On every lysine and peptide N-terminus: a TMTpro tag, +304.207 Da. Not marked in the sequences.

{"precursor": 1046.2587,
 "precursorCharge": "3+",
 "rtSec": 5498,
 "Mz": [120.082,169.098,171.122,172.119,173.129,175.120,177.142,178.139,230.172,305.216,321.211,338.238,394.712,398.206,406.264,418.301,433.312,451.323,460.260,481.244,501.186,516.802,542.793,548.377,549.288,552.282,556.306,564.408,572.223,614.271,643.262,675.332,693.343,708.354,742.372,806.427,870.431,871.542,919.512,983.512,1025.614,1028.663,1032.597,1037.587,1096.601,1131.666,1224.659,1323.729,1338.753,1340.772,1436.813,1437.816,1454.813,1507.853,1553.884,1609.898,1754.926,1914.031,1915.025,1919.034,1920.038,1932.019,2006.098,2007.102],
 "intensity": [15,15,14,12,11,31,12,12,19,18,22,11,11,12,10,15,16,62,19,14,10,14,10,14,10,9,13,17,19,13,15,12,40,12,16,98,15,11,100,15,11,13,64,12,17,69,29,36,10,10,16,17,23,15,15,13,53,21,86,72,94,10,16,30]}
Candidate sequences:
  EDGSIIIVPATQTAIVQLLQGEHMLR [very high, 99%]
PTMs: only the fixed ones; Chemical formula: C132[13C]7H235N35[15N]2O42S; Calculated monoisotopic mass: 3135.7287 Da; Intensity explained: 45%; Bond coverage: 16 of 25; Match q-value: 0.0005; From protein: WD repeat-containing protein 7 (Wdr7, Q920I9); Protein positions: 426-451; Observed mass: 3135.754 Da; Residues whose order the peaks leave open: E1-D2, G3-S4, P9-T13, G21-E22, H23-L25
Labelled peaks: 175.120 [y1], 556.306 [y4], 742.372 [y6], 870.431 [y7], 983.512 [y8], 1096.601 [y9], 1224.659 [y10], 1323.729 [y11], 1436.813 [y12], 1507.853 [y13], 2006.098 [y18], 549.288 [b2], 693.343 [b4], 806.427 [b5], 919.512 [b6], 1032.597 [b7], 1131.666 [b8], 675.332 [b4-H2O], 406.264 [a1], 398.206 [int(PATQ)], 305.216 [intact tag], 1437.816 [y12 13C], 2007.102 [y18 13C]

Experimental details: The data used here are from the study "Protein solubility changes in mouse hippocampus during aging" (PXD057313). Sample source (organism): Mus musculus. Experimental condition: run type: fraction series; material: hippocampus; fraction: 15. Proteolytic enzyme: trypsin. Acquisition: HCD on Orbitrap Exploris 480.